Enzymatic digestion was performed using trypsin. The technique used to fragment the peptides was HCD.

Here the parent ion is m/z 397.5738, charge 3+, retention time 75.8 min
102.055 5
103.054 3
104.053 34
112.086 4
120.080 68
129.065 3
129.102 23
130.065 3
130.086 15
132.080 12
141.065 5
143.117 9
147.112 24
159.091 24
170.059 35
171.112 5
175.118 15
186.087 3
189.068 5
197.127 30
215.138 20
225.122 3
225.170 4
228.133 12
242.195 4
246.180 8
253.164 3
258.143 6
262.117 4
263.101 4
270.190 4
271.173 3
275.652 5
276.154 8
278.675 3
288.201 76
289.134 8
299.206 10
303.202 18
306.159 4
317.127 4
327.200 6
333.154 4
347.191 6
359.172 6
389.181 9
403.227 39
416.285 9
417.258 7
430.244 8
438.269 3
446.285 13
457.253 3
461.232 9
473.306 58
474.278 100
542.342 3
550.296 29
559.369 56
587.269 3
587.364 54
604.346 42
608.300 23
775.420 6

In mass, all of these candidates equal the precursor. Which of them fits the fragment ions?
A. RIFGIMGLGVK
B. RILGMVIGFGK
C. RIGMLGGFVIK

Answer: A
Matched b and y ions: 11 for A, 2 for B and 2 for C.

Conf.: 99%
Peak assignments: b4 (474.278), immonium F (120.080), y5 (473.306), a5 (559.369), b5 (587.364), y6 (604.346), immonium M (104.053), y1 (147.112), y1-H2O (129.102), y3 (303.202), y1-NH3 (130.086), a4 (446.285), int GLG (228.133), int GI-CO (143.117), y4 (416.285), y2 (246.180), b3 (417.258), int GIMG (359.172), b7 (775.420), int GLGV (327.200), int GI (171.112), int MG (189.068), immonium R-NH3 (112.086), b2 (270.190), a2 (242.195), b4-NH3 (457.253), b2-NH3 (253.164)